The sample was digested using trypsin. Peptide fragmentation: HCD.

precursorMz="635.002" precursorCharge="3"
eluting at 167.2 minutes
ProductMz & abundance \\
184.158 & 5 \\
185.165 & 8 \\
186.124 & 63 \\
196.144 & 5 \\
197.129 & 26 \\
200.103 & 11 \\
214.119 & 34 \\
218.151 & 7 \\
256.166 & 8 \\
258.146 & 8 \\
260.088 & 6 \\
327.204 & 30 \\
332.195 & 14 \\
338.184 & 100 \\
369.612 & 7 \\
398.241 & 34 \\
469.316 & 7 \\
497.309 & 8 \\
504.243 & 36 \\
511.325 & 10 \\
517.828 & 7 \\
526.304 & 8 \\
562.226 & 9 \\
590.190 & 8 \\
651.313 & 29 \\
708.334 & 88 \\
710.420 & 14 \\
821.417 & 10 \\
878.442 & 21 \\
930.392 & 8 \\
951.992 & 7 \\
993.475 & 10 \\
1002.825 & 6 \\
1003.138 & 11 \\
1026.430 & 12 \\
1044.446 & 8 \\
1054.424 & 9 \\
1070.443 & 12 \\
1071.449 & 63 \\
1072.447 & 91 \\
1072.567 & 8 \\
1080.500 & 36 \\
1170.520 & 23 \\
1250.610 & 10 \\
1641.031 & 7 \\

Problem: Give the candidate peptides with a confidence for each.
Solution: NVIAIAAGISDGLGFGDNAK
Assignment confidence: 0.99

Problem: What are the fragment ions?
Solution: a2 at 186.124; internal AAG at 200.103; b2 at 214.119; y2 at 218.151; internal AIA at 256.166; internal GIS at 258.146; internal SDG at 260.088; b3 at 327.204; y3 at 332.195; b4 at 398.241; y5 at 504.243; b5 at 511.325; y6 at 651.313; y7 at 708.334; b8 at 710.420; y8 at 821.417; y9 at 878.442; y10 at 993.475; y11 at 1080.500; y13 at 1250.610

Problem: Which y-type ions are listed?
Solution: y2, y3, y5, y6, y7, y8, y9, y10, y11 and y13.

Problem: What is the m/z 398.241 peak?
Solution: mz=398.241; ion=b4; description=the first 4 residues (NVIA), charge 1+